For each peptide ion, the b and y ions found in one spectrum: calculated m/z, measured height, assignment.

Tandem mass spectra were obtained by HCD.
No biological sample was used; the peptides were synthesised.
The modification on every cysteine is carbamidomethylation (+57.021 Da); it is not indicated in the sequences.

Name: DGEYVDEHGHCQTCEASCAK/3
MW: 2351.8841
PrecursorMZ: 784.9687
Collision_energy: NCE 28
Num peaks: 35
147.113 46 y1
173.056 146 b2
218.150 34 y2
302.098 575 b3
378.181 54 y3
413.165 10 y7^2
465.162 229 b4
536.250 119 y5
564.230 105 b5
570.223 51 b10^2
607.734 110 y10^2
650.238 86 b11^2
665.292 75 y6
676.263 33 y11^2
679.257 44 b6
704.774 204 y12^2
714.268 142 b12^2
764.792 97 b13^2
773.303 387 y13^2
808.300 15 b7
825.323 152 y7
837.825 240 y14^2
844.807 32 b14^2
895.338 999 y15^2
909.328 85 b15^2
926.371 173 y8
944.872 913 y16^2
945.358 807 b8
1026.404 708 y17^2
1054.429 80 y9
1068.378 17 b18^2
1103.897 12 b19^2
1139.439 55 b10
1214.460 73 y10
1408.540 17 y12

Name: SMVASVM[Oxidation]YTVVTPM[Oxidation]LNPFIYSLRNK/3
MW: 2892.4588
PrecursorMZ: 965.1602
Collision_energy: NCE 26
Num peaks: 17
147.113 198 y1
219.080 999 b2
318.148 965 b3
389.185 295 b4
617.373 157 y5
780.436 495 y6
804.932 813 y13^2
855.456 400 y14^2
904.990 549 y15^2
954.524 310 y16^2
1005.048 383 y17^2
1086.580 364 y18^2
1137.641 633 y9
1160.097 373 y19^2
1209.632 369 y20^2
1253.148 347 y21^2
1608.857 233 y13

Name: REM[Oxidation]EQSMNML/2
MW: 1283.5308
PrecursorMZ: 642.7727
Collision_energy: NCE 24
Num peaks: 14
132.102 59 y1
263.142 360 y2
377.185 102 y3
389.163 49 b6^2
433.186 67 b3
454.684 82 b7^2
511.705 287 b8^2
562.229 80 b4
577.225 929 b9^2
690.288 278 b5
777.320 276 b6
908.360 414 b7
1022.403 999 b8
1153.443 218 b9

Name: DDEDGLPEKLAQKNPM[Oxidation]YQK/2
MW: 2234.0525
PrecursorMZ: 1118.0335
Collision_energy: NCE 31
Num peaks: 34
147.113 40 y1
231.061 118 b2
275.171 147 y2
360.104 177 b3
438.235 397 y3
475.131 88 b4
532.152 661 b5
585.270 48 y4
645.236 342 b6
682.323 869 y5
682.871 111 y11^2
747.393 29 y12^2
777.376 54 b14^2
795.919 999 y13^2
852.461 47 y14^2
871.332 37 b8
880.972 380 y15^2
899.420 31 b16^2
924.461 197 y7
938.485 46 y16^2
980.951 58 b17^2
1003.007 123 y17^2
1044.981 45 b18^2
1052.519 131 y8
1060.520 144 y18^2
1112.511 279 b10
1123.556 292 y9
1183.548 128 b11
1236.641 198 y10
1311.606 74 b12
1364.735 80 y11
1439.701 138 b13
1553.744 115 b14
1590.831 281 y13

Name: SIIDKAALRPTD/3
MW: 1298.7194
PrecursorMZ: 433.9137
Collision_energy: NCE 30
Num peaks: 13
134.045 189 y1
201.123 343 b2
332.145 120 y3
436.253 491 y8^2
488.246 179 y4
493.767 450 y9^2
550.309 700 y10^2
601.330 326 y5
606.851 61 y11^2
672.367 722 y6
743.405 999 y7
871.500 150 y8
986.527 149 y9